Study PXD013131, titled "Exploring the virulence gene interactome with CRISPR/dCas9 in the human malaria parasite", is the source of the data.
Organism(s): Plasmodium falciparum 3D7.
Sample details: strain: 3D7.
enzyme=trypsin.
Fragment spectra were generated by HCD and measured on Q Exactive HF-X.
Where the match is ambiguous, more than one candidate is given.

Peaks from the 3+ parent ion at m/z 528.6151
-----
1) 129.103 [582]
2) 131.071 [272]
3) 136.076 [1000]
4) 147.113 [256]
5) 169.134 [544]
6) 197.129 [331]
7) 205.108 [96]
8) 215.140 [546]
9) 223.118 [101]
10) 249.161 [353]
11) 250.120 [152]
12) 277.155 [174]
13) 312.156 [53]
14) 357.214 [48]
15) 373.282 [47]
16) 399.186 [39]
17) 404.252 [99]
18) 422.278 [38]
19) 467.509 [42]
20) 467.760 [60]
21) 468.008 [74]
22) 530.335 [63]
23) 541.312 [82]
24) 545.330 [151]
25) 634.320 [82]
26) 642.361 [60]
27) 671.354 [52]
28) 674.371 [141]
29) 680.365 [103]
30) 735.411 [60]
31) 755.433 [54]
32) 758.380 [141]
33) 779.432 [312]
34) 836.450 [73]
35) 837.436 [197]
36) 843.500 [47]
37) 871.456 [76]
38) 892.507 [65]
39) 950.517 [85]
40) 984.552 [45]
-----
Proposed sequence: NYDKIIYEGDLLK (confidence 0.99)
Molecular formula: C73H114N16O23 | Calculated mass: 1582.8243 Da | Error: -0.5 ppm | Matched intensity: 40% | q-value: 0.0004 | Observed mass: 1582.823 Da
Peak annotations:
136.08 → Imm-Y
129.10 → y1-H2O
147.11 → y1
837.44 → y7
250.12 → a2
545.33 → y5
674.37 → y6
950.52 → y8
634.32 → b5
357.21 → internal DKI
373.28 → y3